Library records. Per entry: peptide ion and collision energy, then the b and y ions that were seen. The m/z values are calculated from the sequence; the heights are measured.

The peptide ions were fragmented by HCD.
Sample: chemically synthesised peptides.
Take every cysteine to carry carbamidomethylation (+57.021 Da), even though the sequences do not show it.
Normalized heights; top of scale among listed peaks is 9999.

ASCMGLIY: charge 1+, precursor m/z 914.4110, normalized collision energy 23
295.17, 200 = y2 | 319.11, 600 = b3 | 450.15, 500 = b4 | 465.27, 200 = y4 | 507.17, 1100 = b5
596.31, 600 = y5 | 620.25, 9301 = b6 | 733.34, 9999 = b7 | 756.34, 600 = y6

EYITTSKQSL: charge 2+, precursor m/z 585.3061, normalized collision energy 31
132.10, 1899 = y1 | 219.13, 1800 = y2 | 293.11, 9301 = b2 | 347.19, 1100 = y3 | 406.20, 700 = b3
475.29, 2500 = y4 | 562.32, 4099 = y5 | 663.37, 5000 = y6 | 764.41, 9999 = y7 | 877.50, 3501 = y8

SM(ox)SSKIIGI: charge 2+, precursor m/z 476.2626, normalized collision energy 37
132.10, 6801 = y1 | 189.12, 9999 = y2 | 235.07, 7299 = b2 | 302.21, 1100 = y3 | 322.11, 1899 = b3
325.66, 100 = b6^2+ | 409.14, 1700 = b4 | 415.29, 300 = y4 | 537.23, 2300 = b5 | 543.39, 900 = y5
630.42, 800 = y6 | 650.32, 4099 = b6 | 717.45, 1300 = y7 | 763.40, 500 = b7 | 820.42, 300 = b8

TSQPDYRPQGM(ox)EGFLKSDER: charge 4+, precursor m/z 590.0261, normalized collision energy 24
175.12, 100 = y1 | 189.09, 500 = b2 | 304.16, 300 = y2 | 317.15, 200 = b3 | 476.25, 100 = y8^2+
503.90, 100 = y13^3+ | 555.94, 300 = y14^3+ | 610.29, 1100 = y15^3+ | 648.64, 400 = y16^3+ | 680.99, 9999 = y17^3+
723.67, 700 = y18^3+ | 752.68, 300 = y19^3+

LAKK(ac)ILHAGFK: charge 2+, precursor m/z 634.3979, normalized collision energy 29
147.11, 1600 = y1 | 185.13, 400 = b2 | 294.18, 300 = y2 | 313.22, 400 = b3 | 351.20, 1500 = y3
422.24, 2300 = y4 | 478.29, 400 = y8^2+ | 483.33, 2800 = b4 | 487.81, 300 = b9^2+ | 542.34, 9999 = y9^2+
559.30, 2400 = y5 | 561.35, 1400 = b10^2+ | 577.86, 5400 = y10^2+ | 596.41, 1300 = b5 | 672.38, 2500 = y6
709.50, 900 = b6 | 785.47, 4199 = y7 | 846.56, 1000 = b7 | 917.59, 800 = b8 | 955.57, 5600 = y8
1083.67, 1400 = y9 | 1121.68, 600 = b10

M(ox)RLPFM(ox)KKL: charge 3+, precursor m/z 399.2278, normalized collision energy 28
132.10, 900 = y1 | 152.58, 200 = b2^2+ | 209.12, 600 = b3^2+ | 257.64, 700 = b4^2+ | 260.20, 1600 = y2
268.17, 200 = y4^2+ | 304.14, 1600 = b2 | 331.18, 200 = b5^2+ | 388.29, 1400 = y3 | 390.23, 1100 = y6^2+
417.23, 9999 = b3 | 446.77, 200 = y7^2+ | 514.28, 100 = b4 | 524.82, 300 = y8^2+ | 532.79, 600 = b8^2+
535.33, 2600 = y4 | 661.35, 1300 = b5 | 682.40, 1200 = y5 | 779.45, 300 = y6 | 936.48, 100 = b7

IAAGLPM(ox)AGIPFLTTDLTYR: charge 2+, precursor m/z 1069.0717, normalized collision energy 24
175.12, 300 = y1 | 185.13, 200 = b2 | 313.19, 3000 = b4 | 338.18, 300 = y2 | 426.27, 2500 = b5
439.23, 400 = y3 | 523.32, 100 = b6 | 552.31, 500 = y4 | 667.34, 200 = y5 | 670.36, 400 = b7
741.40, 700 = b8 | 768.39, 400 = y6 | 798.42, 800 = b9 | 856.44, 9999 = y15^2+ | 869.44, 700 = y7
911.50, 3100 = b10 | 912.98, 300 = y16^2+ | 941.49, 200 = y17^2+ | 977.01, 600 = y18^2+ | 982.52, 300 = y8
1129.59, 100 = y9 | 1226.64, 6601 = y10 | 1268.71, 100 = b13 | 1339.73, 300 = y11 | 1396.75, 900 = y12
1467.78, 400 = y13 | 1614.82, 100 = y14 | 1711.87, 2500 = y15

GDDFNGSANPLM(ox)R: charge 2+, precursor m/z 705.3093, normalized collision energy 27
173.06, 800 = b2 | 175.12, 2300 = y1 | 288.08, 4399 = b3 | 322.15, 1700 = y2 | 435.15, 1000 = b4
532.29, 9999 = y4 | 549.19, 1000 = b5 | 561.77, 600 = y10^2+ | 606.22, 400 = b6 | 646.33, 4799 = y5
693.25, 600 = b7 | 717.37, 4899 = y6 | 764.28, 400 = b8 | 804.40, 4099 = y7 | 861.42, 8998 = y8
878.33, 500 = b9 | 975.47, 5800 = y9 | 1122.54, 600 = y10

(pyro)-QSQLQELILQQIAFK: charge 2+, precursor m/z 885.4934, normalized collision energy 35
147.11, 2099 = y1 | 294.18, 1999 = y2 | 327.13, 9999 = b3 | 365.22, 2300 = y3 | 440.21, 2300 = b4
478.30, 1500 = y4 | 568.27, 2500 = b5 | 606.36, 800 = y5 | 697.32, 4699 = b6 | 734.42, 1899 = y6
810.40, 1400 = b7 | 847.50, 3000 = y7 | 923.48, 600 = b8 | 960.59, 1600 = y8 | 1073.67, 2300 = y9
1202.71, 2099 = y10

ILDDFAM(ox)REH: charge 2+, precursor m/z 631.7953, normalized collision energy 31
156.08, 8998 = y1 | 227.18, 5400 = b2 | 330.15, 200 = y5^2+ | 342.20, 1999 = b3 | 403.68, 1899 = y6^2+
441.22, 1899 = y3 | 457.23, 1899 = b4 | 461.20, 2900 = y7^2+ | 518.71, 6401 = y8^2+ | 575.25, 9398 = y9^2+
588.26, 2300 = y4 | 604.30, 300 = b5 | 659.29, 4499 = y5 | 806.36, 3701 = y6 | 921.39, 3300 = y7
978.47, 400 = b8 | 1036.42, 9999 = y8 | 1107.51, 1500 = b9 | 1149.50, 1700 = y9